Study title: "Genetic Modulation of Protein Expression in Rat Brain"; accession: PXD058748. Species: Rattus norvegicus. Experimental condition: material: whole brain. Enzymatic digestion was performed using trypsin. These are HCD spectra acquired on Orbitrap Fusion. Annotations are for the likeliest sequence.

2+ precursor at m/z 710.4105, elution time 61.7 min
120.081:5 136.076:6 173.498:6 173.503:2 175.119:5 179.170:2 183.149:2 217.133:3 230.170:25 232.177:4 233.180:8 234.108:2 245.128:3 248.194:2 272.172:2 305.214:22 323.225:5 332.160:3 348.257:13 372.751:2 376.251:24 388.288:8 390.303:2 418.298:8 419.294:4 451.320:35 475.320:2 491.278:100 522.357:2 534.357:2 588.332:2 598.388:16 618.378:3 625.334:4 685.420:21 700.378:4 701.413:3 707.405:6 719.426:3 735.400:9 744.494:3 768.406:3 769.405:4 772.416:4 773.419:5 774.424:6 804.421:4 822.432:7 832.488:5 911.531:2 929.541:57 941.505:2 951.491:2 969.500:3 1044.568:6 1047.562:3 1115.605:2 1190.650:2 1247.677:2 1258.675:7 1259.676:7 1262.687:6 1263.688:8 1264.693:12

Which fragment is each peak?
451.32 y1 | 598.39 y2 | 685.42 y3 | 832.49 y4 | 929.54 y5 | 1044.57 y6 | 376.25 b1 | 491.28 b2 | 588.33 b3 | 735.40 b4 | 822.43 b5 | 969.50 b6 | 911.53 y5-H2O | 804.42 b5-H2O | 951.49 b6-H2O | 348.26 a1 | 707.41 a4 | 941.51 a6 | 217.13 int. PF-CO | 245.13 int. PF | 332.16 int. PFS | 120.08 imm F | 305.21 whole tag

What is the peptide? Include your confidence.
  [TMTpro]-ADPFSFK[TMTpro] [0.99]